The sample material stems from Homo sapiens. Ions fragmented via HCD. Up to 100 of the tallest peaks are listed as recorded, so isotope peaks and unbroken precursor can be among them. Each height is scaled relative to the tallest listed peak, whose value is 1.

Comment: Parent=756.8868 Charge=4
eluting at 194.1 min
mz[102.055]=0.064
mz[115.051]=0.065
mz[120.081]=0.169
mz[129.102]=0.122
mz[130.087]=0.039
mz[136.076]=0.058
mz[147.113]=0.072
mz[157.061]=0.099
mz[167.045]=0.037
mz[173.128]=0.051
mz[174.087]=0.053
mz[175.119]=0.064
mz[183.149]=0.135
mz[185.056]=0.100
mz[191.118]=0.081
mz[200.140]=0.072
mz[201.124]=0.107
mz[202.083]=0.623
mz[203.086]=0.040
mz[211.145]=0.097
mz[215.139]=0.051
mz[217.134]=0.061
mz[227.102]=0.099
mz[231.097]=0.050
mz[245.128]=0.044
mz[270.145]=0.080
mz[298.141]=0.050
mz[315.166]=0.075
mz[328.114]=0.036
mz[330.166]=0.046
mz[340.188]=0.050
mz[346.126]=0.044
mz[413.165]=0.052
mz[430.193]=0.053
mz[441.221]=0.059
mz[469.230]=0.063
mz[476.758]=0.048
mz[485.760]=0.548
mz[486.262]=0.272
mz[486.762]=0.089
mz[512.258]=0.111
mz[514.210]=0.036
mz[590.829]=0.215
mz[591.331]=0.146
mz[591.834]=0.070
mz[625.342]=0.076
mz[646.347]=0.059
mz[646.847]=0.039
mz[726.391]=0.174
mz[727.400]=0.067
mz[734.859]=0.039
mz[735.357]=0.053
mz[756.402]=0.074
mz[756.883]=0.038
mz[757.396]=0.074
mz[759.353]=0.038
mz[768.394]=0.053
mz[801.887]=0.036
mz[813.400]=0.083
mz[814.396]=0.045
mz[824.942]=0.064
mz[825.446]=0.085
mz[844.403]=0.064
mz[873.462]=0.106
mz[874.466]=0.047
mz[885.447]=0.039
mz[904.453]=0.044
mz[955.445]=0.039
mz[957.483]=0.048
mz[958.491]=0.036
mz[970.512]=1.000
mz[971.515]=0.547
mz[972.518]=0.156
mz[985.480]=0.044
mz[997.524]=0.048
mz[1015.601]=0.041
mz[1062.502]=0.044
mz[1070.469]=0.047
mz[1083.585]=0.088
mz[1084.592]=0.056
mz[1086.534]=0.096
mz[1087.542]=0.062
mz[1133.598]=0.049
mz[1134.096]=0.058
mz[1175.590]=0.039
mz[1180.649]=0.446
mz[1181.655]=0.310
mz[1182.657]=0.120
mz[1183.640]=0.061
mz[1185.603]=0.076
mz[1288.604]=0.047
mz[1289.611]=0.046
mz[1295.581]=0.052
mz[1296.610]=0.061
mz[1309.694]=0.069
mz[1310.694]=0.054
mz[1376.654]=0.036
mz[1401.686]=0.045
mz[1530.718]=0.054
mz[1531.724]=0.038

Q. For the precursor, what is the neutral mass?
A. In daltons, 3023.518, from (m/z − 1.00728) × 4.

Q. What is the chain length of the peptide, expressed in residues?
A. It contains 27 residues.

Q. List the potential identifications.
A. {"SNLDTEVTTAKESPEIEPLPFTLAHER": "near certain"}

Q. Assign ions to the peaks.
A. 102.06 immonium E, 120.08 immonium F, 173.13 VT-CO internal, 174.09 a2, 175.12 y1, 183.15 PL-CO internal, 185.06 b2-NH3, 200.14 AK internal, 201.12 VT internal, 202.08 b2, 203.09 b2 isotope, 211.15 PL internal, 215.14 TL internal, 217.13 PF-CO internal, 227.10 PE internal, 231.10 TE internal, 245.13 PF internal, 298.14 b3-NH3, 315.17 b3, 328.11 DTE-H2O internal, 330.17 LDT internal, 340.19 PEI internal, 346.13 DTE internal, 413.17 b4-NH3, 430.19 b4, 441.22 y3, 469.23 PEIE internal, 476.76 y8-H2O^2+, 485.76 y8^2+, 486.26 y8^2+ isotope, 486.76 y8^2+ 2nd isotope, 512.26 y4, 514.21 b5-NH3, 590.83 y10^2+, 591.33 y10^2+ isotope, 591.83 y10^2+ 2nd isotope, 625.34 y5, 646.35 y11-H2O^2+, 646.85 y11-H2O^2+ isotope, 726.39 y6, 727.40 y6 isotope, 756.88 p^4+, 759.35 b7, 801.89 b15^2+, 824.94 y14^2+, 825.45 y14^2+ isotope, 873.46 y7, 874.47 y7 isotope, 970.51 y8, 971.52 y8 isotope, 972.52 y8 2nd isotope, 1083.59 y9, 1084.59 y9 isotope, 1133.60 y20^2+, 1134.10 y20^2+ isotope, 1180.65 y10, 1181.66 y10 isotope, 1182.66 y10 2nd isotope, 1309.69 y11, 1310.69 y11 isotope, 1376.65 b13